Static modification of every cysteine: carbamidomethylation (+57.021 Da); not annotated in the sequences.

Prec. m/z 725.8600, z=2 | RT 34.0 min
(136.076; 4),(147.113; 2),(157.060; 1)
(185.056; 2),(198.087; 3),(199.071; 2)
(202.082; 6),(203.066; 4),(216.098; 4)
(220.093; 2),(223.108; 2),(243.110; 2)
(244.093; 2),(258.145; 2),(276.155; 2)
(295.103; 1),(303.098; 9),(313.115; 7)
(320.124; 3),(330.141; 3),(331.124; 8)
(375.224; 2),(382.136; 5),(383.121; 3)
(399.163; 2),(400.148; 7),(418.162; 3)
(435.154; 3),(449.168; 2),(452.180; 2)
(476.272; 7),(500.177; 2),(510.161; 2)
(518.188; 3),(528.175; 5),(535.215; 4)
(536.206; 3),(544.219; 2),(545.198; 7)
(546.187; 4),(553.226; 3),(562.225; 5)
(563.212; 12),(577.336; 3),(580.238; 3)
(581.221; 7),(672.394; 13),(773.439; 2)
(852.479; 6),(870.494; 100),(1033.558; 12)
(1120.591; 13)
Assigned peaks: 136.076 = immonium Y | 147.113 = y1 | 185.056 = b2-H2O | 198.087 = int QS-H2O | 203.066 = b2 | 216.098 = int QS | 244.093 = int N(deam)Q | 258.145 = y2-H2O | 276.155 = y2 | 313.115 = b3-H2O | 331.124 = b3 | 375.224 = y3 | 400.148 = b4-H2O | 476.272 = y4 | 553.226 = a5 | 563.212 = b5-H2O | 581.221 = b5 | 672.394 = y6 | 773.439 = y7 | 852.479 = y8-H2O | 870.494 = y8 | 1033.558 = y9 | 1120.591 = y10
Best candidate: SN(deam)QSYPTPVTVEK 55%; else SNQ(deam)SYPTPVTVEK 40%
Same sequence; the site is what is uncertain.

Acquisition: Sampled organism(s): Homo sapiens. Proteolysis was carried out with trypsin. The method of fragmentation was HCD.